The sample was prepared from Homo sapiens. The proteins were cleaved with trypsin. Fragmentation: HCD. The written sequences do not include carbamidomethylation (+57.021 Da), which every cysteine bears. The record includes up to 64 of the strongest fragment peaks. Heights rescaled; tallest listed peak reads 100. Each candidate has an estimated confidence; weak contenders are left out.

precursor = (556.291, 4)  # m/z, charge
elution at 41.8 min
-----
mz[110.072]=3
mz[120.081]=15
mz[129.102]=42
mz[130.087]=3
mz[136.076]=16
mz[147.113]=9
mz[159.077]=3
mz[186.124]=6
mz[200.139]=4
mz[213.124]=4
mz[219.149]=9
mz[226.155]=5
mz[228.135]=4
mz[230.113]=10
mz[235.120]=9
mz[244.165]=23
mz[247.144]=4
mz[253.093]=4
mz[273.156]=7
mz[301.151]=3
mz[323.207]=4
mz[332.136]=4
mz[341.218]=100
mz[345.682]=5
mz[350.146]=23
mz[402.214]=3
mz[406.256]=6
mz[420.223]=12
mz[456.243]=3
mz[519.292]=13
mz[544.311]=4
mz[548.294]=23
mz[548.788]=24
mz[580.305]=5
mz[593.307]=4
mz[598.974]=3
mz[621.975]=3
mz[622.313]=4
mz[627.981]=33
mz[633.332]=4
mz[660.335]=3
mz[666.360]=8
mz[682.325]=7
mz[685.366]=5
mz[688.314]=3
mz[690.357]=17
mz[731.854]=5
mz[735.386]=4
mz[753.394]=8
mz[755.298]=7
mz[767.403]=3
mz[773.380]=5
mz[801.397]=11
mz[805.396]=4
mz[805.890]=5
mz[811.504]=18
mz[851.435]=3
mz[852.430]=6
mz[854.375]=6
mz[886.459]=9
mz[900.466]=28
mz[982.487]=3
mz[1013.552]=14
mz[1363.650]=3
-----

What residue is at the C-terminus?
Lysine (K)

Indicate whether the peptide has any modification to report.
No reportable modification.

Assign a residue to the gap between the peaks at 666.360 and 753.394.
Measured gap 87.034 versus residue mass 87.032: a match to serine (S).

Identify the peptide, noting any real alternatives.
SGKFVFSFKVGQGYPHDPPK
Match probability: 99%

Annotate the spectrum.
* 147.113 = y1
* 244.165 = y2
* 341.218 = y3
* 456.243 = y4
* 593.307 = y5
* 690.357 = y6
* 345.682 = y6^2
* 735.386 = y13^2
* 852.430 = y15^2
* 273.156 = b3
* 420.223 = b4
* 519.292 = b5
* 666.360 = b6
* 753.394 = b7
* 900.466 = b8
* 685.366 = b13^2
* 627.981 = b17^3
* 660.335 = b18^3
* 129.102 = y1-H2O
* 130.087 = y1-NH3
* 226.155 = y2-H2O
* 323.207 = y3-H2O
* 402.214 = b4-H2O
* 186.124 = int(GK)
* 219.149 = int(FV-CO)
* 235.120 = int(PH)
* 247.144 = int(FV)
* 253.093 = int(HD)
* 350.146 = int(PHD)
* 110.072 = imm(H)
* 120.081 = imm(F)
* 136.076 = imm(Y)

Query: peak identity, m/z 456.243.
Peak m/z 456.243 -> y4: the last 4 residues (DPPK), charge 1+.